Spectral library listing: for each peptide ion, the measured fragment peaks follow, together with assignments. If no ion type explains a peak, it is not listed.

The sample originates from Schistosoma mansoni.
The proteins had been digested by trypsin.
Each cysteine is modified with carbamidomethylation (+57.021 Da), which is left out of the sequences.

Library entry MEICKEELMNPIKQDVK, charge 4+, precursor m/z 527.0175
147.1128	70	y1
233.0952	46	a2
246.1809	100	y2
261.0906	46	b2
372.1876	10	internal-KQD
471.2563	14	y4-H2O
472.2399	6	y4-NH3
489.2673	20	y4
582.3250	35	internal-PIKQD
617.3619	47	y5
681.3942	21	internal-PIKQDV
730.4470	9	y6
791.3420	16	b6
827.4990	84	y7
941.5365	18	y8
1033.4609	7	b8
1072.5835	11	y9
Confidence: confident

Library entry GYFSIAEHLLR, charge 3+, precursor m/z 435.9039
110.0716	16	imm(H)
112.0870	2	imm(R-NH3)
120.0809	92	imm(F)
136.0761	100	imm(Y)
157.1338	6	internal-IA-CO
158.0923	2	y1-NH3
173.1288	39	internal-SI-CO
175.1194	21	y1
185.1288	3	internal-IA
193.0974	78	a2
201.0873	3	internal-AE
201.1235	10	internal-SI
207.1132	10	internal-FS-CO
217.0970	2	internal-FS-H2O
221.0920	7	b2
235.1083	8	internal-FS
251.1508	3	internal-HL
267.1096	2	internal-EH
269.6762	2	y4++
272.1607	3	internal-SIA
288.2038	7	y2
338.1459	7	internal-AEH
369.7167	4	y6++
401.2888	10	y3
451.2307	3	internal-IAEH
521.3209	2	y4-NH3
538.3465	33	y4
667.3895	29	y5
738.4261	88	y6
851.5106	19	y7
938.5410	14	y8
Confidence: confident

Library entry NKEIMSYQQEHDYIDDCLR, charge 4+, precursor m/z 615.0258
175.1188	20	y1
215.1387	11	internal-EI-CO
223.1075	15	internal-SY-CO
225.1239	3	internal-EI-H2O
239.1142	3	internal-EH-CO
243.1342	3	internal-EI
243.1457	12	b2
251.1025	5	internal-SY
253.0930	9	internal-HD
267.1088	3	internal-EH
288.2018	7	y2
292.1290	5	internal-YQ
354.1786	6	b3-H2O
372.1881	17	b3
448.2332	45	y3
467.2628	5	b4-H2O
485.2712	32	b4
563.2607	44	y4
599.2877	3	b5-NH3
678.2872	100	y5
685.3337	8	b6-H2O
703.3445	16	b6
791.3710	26	y6
921.3837	5	y14++
954.4341	41	y7
1052.4331	2	y8-NH3
1069.4602	49	y8
1206.5206	29	y9
1335.5583	8	y10
1445.6007	3	y11-H2O
1446.5950	5	y11-NH3
1574.6571	15	y12-NH3
Confidence: confident